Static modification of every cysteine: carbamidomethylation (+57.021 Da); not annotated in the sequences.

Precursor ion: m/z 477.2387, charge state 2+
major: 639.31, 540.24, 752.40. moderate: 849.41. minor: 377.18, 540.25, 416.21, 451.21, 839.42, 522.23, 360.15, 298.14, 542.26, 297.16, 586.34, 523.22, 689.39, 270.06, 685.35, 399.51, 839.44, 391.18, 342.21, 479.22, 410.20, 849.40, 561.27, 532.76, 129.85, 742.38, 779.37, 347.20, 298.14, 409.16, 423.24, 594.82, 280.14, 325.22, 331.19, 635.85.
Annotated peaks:
* 377.18 = y3 +SDR
* 540.24 = y4 +Y
* 639.31 = y5 +V
* 752.40 = y6 +I
* 839.42 = y7 +S
* 779.37 = b7
* 360.15 = y3-NH3
* 522.23 = y4-H2O
* 523.22 = y4-NH3
* 297.16 = b3-H2O
* 298.14 = b3-NH3
Leading candidate: NSIVYSDR - confident, 99%
Formula: C40H64N12O15; Mass error: +1.5 ppm; Intensity explained: 68%; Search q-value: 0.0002; Protein: Right-handed parallel beta-helix repeat-containing protein (D1632_18045, A0A3M7L648); Residues: 361-368; Neutral mass: 952.463 Da; Residues the ladder does not order: S6-D7

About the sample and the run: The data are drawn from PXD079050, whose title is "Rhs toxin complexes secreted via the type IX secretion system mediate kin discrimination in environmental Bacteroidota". The sample was obtained from Chryseobacterium nematophagum. Experimental condition: material: culture supernatant (secreted proteins); genotype: wild type; time: overnight culture; extract: TCA precipitation. Protein digestion was performed with trypsin. Instrument used: timsTOF HT.